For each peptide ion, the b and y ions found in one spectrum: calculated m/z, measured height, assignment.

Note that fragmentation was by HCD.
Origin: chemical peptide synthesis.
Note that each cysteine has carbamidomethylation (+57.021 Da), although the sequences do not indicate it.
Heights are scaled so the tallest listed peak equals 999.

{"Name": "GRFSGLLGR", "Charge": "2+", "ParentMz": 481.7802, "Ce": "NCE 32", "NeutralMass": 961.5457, "ms2": [[175.119, 679, "y1"], [214.130, 330, "b2"], [232.140, 200, "y2"], [309.672, 20, "b6^2+"], [345.224, 180, "y3"], [361.198, 40, "b3"], [366.214, 30, "b7^2+"], [375.219, 50, "y7^2+"], [448.230, 40, "b4"], [453.269, 100, "y8^2+"], [458.309, 90, "y4"], [505.252, 190, "b5"], [515.330, 529, "y5"], [602.362, 849, "y6"], [618.336, 699, "b6"], [731.420, 400, "b7"], [749.430, 999, "y7"], [788.441, 280, "b8"]]}

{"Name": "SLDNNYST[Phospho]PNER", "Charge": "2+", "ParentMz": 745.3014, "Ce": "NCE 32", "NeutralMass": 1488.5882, "ms2": [[175.119, 130, "y1"], [201.123, 200, "b2"], [304.162, 40, "y2"], [316.150, 110, "b3"], [392.155, 30, "y6^2+"], [515.257, 999, "y4"], [544.236, 90, "b5"], [696.271, 50, "y5"], [707.299, 50, "b6"], [783.303, 370, "y6"], [946.367, 220, "y7"], [1060.410, 120, "y8"], [1174.453, 130, "y9"], [1289.479, 70, "y10"]]}

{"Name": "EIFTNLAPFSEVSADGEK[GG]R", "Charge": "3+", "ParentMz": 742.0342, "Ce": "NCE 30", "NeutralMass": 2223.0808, "ms2": [[175.119, 50, "y1"], [243.134, 220, "b2"], [359.678, 20, "y5^2+"], [390.202, 40, "b3"], [395.196, 20, "y6^2+"], [417.257, 100, "y2"], [438.712, 50, "y7^2+"], [488.246, 30, "y8^2+"], [491.250, 20, "b4"], [546.299, 30, "y3"], [596.284, 30, "y10^2+"], [603.321, 280, "y4"], [605.293, 30, "b5"], [669.818, 30, "y11^2+"], [718.348, 999, "y5"], [753.863, 320, "y13^2+"], [789.385, 300, "y6"], [810.405, 40, "y14^2+"], [867.426, 20, "y15^2+"], [876.417, 569, "y7"], [917.950, 20, "y16^2+"], [975.485, 160, "y8"], [991.484, 20, "y17^2+"], [1104.528, 60, "y9"], [1191.560, 110, "y10"], [1338.628, 30, "y11"], [1435.681, 210, "y12"], [1506.747, 30, "b14"]]}

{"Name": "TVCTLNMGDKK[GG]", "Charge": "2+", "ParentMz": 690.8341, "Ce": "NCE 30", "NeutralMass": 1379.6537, "ms2": [[201.123, 490, "b2"], [261.156, 250, "y1"], [361.154, 280, "b3"], [389.251, 360, "y2"], [462.202, 140, "b4"], [504.278, 190, "y3"], [561.299, 639, "y4"], [575.286, 40, "b5"], [590.776, 440, "y9^2+"], [689.329, 40, "b6"], [692.340, 509, "y5"], [806.383, 999, "y6"], [820.369, 40, "b7"], [919.467, 559, "y7"], [1020.514, 669, "y8"], [1180.545, 989, "y9"]]}

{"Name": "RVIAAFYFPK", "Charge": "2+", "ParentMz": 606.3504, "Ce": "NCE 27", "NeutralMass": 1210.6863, "ms2": [[147.113, 60, "y1"], [244.166, 999, "y2"], [391.234, 120, "y3"], [411.237, 40, "b7^2+"], [484.771, 10, "b8^2+"], [511.335, 30, "b5"], [554.297, 20, "y4"], [658.404, 140, "b6"], [821.467, 230, "b7"], [968.535, 569, "b8"], [1055.592, 10, "y9"]]}

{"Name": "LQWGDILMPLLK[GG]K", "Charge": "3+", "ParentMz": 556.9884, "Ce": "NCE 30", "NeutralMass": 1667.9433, "ms2": [[147.113, 10, "y1"], [242.150, 120, "b2"], [356.739, 579, "y5^2+"], [389.251, 100, "y2"], [422.260, 60, "y6^2+"], [502.335, 180, "y3"], [600.278, 80, "b5"], [615.419, 110, "y4"], [712.472, 999, "y5"], [713.362, 230, "b6"], [826.446, 200, "b7"], [843.512, 150, "y6"], [956.596, 40, "y7"], [957.486, 20, "b8"]]}

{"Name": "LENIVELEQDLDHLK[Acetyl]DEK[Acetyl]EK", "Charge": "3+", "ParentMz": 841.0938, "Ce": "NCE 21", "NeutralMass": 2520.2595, "ms2": [[243.134, 160, "b2"], [357.177, 200, "b3"], [470.261, 200, "b4"], [569.329, 110, "b5"], [575.304, 20, "y4"], [698.372, 50, "b6"], [727.362, 40, "y11^2+"], [791.391, 60, "y12^2+"], [811.456, 40, "b7"], [855.913, 200, "y13^2+"], [912.455, 250, "y14^2+"], [940.499, 10, "b8"], [976.976, 699, "y15^2+"], [1026.510, 999, "y16^2+"], [1083.052, 130, "y17^2+"], [1140.074, 450, "y18^2+"], [1204.595, 50, "y19^2+"]]}